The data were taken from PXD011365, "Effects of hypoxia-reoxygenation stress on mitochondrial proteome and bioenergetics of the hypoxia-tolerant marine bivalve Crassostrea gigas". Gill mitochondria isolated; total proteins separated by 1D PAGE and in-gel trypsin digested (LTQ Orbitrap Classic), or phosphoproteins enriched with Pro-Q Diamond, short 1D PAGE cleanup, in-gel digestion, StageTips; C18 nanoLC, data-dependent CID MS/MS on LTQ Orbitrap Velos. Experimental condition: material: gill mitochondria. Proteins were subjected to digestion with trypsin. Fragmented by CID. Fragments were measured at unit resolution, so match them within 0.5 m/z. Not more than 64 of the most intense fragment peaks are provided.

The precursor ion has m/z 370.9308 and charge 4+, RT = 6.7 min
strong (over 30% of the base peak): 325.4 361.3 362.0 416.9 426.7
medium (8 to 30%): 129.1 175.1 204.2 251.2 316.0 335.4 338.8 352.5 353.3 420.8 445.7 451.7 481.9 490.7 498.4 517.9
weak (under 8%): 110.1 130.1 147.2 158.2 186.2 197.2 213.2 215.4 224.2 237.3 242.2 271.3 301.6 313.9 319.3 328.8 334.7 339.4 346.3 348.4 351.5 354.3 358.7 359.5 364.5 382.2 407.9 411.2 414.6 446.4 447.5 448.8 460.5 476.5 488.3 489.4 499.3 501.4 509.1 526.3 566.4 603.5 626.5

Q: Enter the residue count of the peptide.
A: Length: 13 residues.

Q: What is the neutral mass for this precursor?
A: 1479.694 Da, i.e. (m/z − 1.00728) × 4.

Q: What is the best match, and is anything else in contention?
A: HLIHESDSDKDGK
ID confidence: secure, 99%

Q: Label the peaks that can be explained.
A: 129.1 y(1)-H2O | 147.2 y(1) | 204.2 y(2) | 251.2 b(2) | 319.3 y(3) | 325.4 y(6)^2 | 416.9 b(7)^2 | 426.7 y(8)^2 or b(11)^3 | 445.7 b(12)^3 | 481.9 y(9)-H2O^2 | 490.7 y(9)^2 | 501.4 b(4) | 517.9 b(9)^2

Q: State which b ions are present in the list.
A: b2, b4, b7, b9 and b12.

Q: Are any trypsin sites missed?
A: No cut occurred after K10, so the count is 1.

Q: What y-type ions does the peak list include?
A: y1, y2, y3, y6 and y9.